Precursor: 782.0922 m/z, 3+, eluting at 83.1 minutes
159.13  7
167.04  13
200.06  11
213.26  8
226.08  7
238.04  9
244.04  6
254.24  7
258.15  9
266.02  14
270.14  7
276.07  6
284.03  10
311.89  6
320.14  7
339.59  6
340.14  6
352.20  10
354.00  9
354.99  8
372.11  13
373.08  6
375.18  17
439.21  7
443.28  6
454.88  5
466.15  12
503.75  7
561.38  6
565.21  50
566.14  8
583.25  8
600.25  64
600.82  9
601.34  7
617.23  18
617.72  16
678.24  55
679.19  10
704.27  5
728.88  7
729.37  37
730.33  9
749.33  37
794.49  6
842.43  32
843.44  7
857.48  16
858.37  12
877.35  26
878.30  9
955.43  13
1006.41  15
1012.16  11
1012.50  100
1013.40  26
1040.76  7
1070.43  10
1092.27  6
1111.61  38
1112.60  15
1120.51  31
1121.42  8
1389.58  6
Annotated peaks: y2 (276.07), y5 (600.25), y6 (729.37), y7 (842.43), y8 (955.43), y9 (1012.50), y10 (1111.61), b2 (266.02), b4 (466.15), b5 (565.21), b6 (678.24), b6 2+ (340.14), b7 (749.33), b7 2+ (375.18), b8 (877.35), b8 2+ (439.21), b9 (1006.41), b9 2+ (503.75), b10 (1120.51), b11 2+ (617.23), b13 (1389.58), y2-H2O (258.15), y3-H2O (372.11), y5-NH3 (583.25), a1 (167.04), a2 (238.04), b5 iso1 (566.14), b6 iso1 (679.19), y6 iso1 (730.33), y7 iso1 (843.44), b8 iso1 (878.30), y9 iso1 (1013.40), y10 iso1 (1112.60), b10 iso1 (1121.42)
Leading candidate: H[+57.0215]AAEVLAQENLVGLLEPINTR - toss-up / [+57.0215]-HAAEVLAQENLVGLLEPINTR - long shot
Same sequence; the site is what is uncertain.
Neutral mass: 2343.255 Da

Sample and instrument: Proteins were digested with trypsin. Frag. method: HCD. Fragment masses are of low resolution, good to about 0.5 m/z.